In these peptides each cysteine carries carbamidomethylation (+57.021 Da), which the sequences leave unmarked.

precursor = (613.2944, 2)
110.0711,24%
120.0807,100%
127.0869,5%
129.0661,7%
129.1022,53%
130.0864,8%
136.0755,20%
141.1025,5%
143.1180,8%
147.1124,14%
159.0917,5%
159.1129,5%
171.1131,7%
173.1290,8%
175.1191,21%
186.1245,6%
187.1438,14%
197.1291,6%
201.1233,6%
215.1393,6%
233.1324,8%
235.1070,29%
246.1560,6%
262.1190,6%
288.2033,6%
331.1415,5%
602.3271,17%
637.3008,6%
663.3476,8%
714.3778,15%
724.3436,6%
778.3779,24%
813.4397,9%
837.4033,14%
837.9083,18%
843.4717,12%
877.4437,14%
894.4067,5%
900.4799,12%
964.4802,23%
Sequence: GGFSVDM[Oxidation]EVLR - almost certain
Monoisotopic mass: 1224.5809 Da | Cleavages seen: 6 of 10 | Observed mass: 1224.574 Da | Order taken from the database: G1-F3, M7-V9
Peak labels:
m/z 120.08: F immonium
m/z 175.12: y1
m/z 262.12: b3
m/z 288.20: y2
m/z 331.14: b4-18
m/z 663.35: y5
m/z 714.38: y6-64
m/z 778.38: y6
m/z 877.44: y7
m/z 900.48: y8-64
m/z 964.48: y8

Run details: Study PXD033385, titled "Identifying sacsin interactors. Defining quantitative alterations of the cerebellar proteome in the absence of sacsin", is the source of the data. The study covers Homo sapiens and Mus musculus. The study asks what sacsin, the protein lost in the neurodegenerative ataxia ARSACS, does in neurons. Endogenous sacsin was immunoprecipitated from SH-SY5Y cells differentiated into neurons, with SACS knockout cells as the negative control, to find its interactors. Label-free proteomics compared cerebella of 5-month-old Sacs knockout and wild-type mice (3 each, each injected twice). Conditions of this sample: strain: C57BL/6; material: cerebellum; genotype: Sacs knockout; extract: whole tissue lysate (8 M urea); method: Orbitrap Exploris 480. The sample was digested using trypsin. Note that fragmentation was by HCD.